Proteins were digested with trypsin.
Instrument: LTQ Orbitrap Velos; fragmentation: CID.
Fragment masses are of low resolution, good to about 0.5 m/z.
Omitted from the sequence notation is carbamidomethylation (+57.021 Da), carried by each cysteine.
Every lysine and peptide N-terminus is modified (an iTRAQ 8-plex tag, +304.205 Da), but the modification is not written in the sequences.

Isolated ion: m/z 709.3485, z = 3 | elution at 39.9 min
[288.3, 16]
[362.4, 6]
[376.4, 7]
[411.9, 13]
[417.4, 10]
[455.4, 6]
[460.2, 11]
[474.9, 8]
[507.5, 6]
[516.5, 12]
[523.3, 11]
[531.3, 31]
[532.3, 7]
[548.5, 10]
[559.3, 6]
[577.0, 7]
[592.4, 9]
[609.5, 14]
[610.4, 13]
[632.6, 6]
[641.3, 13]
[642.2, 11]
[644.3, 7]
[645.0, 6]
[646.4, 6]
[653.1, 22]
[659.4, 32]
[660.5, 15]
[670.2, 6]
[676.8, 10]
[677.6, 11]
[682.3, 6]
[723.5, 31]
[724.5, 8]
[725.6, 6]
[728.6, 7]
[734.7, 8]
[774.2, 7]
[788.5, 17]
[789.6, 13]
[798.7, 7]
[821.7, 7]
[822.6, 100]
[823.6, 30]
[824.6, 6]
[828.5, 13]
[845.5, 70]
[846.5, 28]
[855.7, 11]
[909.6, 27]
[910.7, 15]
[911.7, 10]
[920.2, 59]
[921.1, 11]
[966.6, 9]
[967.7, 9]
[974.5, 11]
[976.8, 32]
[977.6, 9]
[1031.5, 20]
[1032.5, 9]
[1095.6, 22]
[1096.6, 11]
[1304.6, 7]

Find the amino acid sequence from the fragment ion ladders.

The precursor m/z of 709.3485 at charge 3+ translates to a neutral mass of 2125.024 Da.

Here is the y series, read from the C-terminus and starting from water plus a proton (19.018):
y2 288.3: +269.3 = a gap (could be L/I + R, in either order)
y3 417.4: +129.1 = E
y4 531.3: +113.9 = N
y5 659.4: +128.1 = Q
y6 788.5: +129.1 = E
y7 845.5: +57.0 = G
y8 974.5: +129.0 = E
y9 1031.5: +57.0 = G
y ion 1304.6: +273.1 = a gap (could be C(+57.02) + L/I, or S + W, in either order)
Subtract the last y ion from the whole peptide (MH+): 821.4 = an unread stretch

b series (read from the N-terminus; start 1.007, a proton):
b1 376.4: +375.4 = A with the terminal +304.21
b2 523.3: +146.9 = possibly F, or M(+15.99)
b4 723.5: +200.2 = a gap (could be A + E, or L/I + S, or T + V, in either order)
b5 822.6: +99.1 = V
b6 909.6: +87.0 = S
b7 966.6: +57.0 = G
b8 1095.6: +129.0 = E

Result: A[146.9 Da][200.2 Da]VSGEGEGEQNE[269.3 Da], incomplete where a mass is shown.

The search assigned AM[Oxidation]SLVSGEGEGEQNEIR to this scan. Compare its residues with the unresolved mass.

146.9 Da is M[Oxidation], whose residues add up to 147.035.
200.2 Da is SL, whose residues add up to 200.116.
269.3 Da is IR, whose residues add up to 269.185.
Its calculated mass is 2125.026 Da, and the precursor gives 2125.024.

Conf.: high
Annotation:
ion	m/z
y2	288.3
y3	417.4
y4	531.3
y5	659.4
y6	788.5
y7	845.5
y8	974.5
y9	1031.5
y9++	516.5
y11++	609.5
y12	1304.6
y12++	653.1
b1	376.4
b2	523.3
b4	723.5
b5	822.6
b5++	411.9
b6	909.6
b7	966.6
b8	1095.6
b8++	548.5
b9++	577.0
b10++	641.3
b12++	734.7
b13++	798.7
b14++	855.7
b15++	920.2
b16++	976.8
y7-NH3	828.5
y9-H2O++	507.5
b3-H2O	592.4
b16-H2O++	967.7
y4 isotope	532.3
y5 isotope	660.5
b4 isotope	724.5
b5 isotope	823.6
y7 isotope	846.5
b6 isotope	910.7
y9 isotope	1032.5
b8 isotope	1096.6